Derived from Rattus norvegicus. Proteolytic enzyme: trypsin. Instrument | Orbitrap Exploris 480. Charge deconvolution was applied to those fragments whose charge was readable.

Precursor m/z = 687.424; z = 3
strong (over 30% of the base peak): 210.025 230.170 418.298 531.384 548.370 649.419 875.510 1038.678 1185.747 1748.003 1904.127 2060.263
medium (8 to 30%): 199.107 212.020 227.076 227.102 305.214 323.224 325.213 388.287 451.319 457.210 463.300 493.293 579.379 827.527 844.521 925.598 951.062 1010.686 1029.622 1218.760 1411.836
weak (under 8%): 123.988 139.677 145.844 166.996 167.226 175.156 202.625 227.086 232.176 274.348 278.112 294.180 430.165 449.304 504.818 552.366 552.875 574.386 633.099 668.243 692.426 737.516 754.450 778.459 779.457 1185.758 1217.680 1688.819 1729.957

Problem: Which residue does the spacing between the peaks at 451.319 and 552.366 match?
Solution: The gap amounts to 101.047; the matching residue is threonine (T) at residue mass 101.048.

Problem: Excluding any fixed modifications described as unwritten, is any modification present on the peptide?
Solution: Yes, a TMTpro tag on the N-terminus, a TMTpro tag on K1 and a TMTpro tag on K10.

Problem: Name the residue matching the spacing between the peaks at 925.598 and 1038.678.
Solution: They sit 113.080 apart, and that matches leucine or isoleucine (L/I) (residue mass 113.084).

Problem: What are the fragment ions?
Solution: 305.21 [cleaved tag]; 325.21 [y3++]; 451.32 [y1]; 463.30 [b3++]; 552.37 [y2]; 649.42 [y3]; 737.52 [b1]; 778.46 [y4]; 875.51 [y5]; 925.60 [b3]; 1010.69 [a4]; 1038.68 [b4]; 1185.75 [b5]; 1411.84 [b7]; 2060.26 [parent]

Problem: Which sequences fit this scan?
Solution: [+304.2071]-K[+304.2071]STLFPEPTK[+304.2071] - 0.99

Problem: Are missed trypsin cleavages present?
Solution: Missed cleavage count: 1; located after K1.

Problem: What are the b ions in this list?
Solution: b1, b3, b4, b5 and b7.

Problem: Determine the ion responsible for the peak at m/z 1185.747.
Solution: What appears at m/z 1185.747 is b5, namely the first 5 residues (KSTLF), charge 1+.

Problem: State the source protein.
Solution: Chromosome alignment-maintaining phosphoprotein 1 (Champ1, A6IWF8), residues 517 to 526.